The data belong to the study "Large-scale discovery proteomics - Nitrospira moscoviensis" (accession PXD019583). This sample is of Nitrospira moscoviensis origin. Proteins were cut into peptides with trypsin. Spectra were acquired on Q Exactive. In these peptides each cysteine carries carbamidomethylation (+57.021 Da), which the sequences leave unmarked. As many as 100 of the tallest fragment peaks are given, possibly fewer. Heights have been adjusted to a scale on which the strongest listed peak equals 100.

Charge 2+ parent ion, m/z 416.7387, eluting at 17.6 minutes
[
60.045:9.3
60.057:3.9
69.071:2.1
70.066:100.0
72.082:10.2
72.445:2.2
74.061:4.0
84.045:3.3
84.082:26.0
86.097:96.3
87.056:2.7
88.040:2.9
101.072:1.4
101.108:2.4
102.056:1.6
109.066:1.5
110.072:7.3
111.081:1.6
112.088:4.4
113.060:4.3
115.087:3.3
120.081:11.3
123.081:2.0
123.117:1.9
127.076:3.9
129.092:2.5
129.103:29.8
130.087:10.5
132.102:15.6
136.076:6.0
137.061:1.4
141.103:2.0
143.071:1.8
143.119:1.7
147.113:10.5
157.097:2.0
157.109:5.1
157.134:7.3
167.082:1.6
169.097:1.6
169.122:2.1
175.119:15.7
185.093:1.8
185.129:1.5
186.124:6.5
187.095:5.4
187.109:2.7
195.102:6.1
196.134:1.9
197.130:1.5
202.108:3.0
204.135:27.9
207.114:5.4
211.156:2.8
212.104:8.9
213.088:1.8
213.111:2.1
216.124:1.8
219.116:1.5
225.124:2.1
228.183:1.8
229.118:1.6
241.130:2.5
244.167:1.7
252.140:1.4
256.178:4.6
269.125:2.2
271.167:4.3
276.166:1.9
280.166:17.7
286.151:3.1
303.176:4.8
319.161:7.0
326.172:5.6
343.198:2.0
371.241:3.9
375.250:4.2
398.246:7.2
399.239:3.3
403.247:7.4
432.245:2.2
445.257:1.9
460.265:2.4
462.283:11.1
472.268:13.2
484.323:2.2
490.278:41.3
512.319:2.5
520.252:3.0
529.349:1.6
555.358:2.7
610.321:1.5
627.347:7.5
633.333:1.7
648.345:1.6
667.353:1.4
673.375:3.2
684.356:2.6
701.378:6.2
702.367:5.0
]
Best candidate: RVFSPNL (possible, 50%)
Observed mass: 831.463 Da
Ion assignments:
| m/z | ion |
|---|---|
| 60.045 | Imm-S |
| 70.066 | Imm-P |
| 72.082 | Imm-V |
| 86.097 | Imm-L/I |
| 87.056 | Imm-N |
| 112.088 | Imm-R-NH3 |
| 120.081 | Imm-F |
| 132.102 | y1 |
| 157.097 | internal-SP-CO |
| 167.082 | internal-SP-H2O |
| 185.093 | internal-SP |
| 212.104 | internal-PN |
| 228.183 | a2 |
| 229.118 | y2-NH3 |
| 256.178 | b2 |
| 326.172 | y3-NH3 |
| 343.198 | y3 |
| 375.250 | a3 |
| 403.247 | b3 |
| 462.283 | a4 |
| 472.268 | b4-H2O |
| 490.278 | b4 |
| 673.375 | a6 |
| 701.378 | b6 |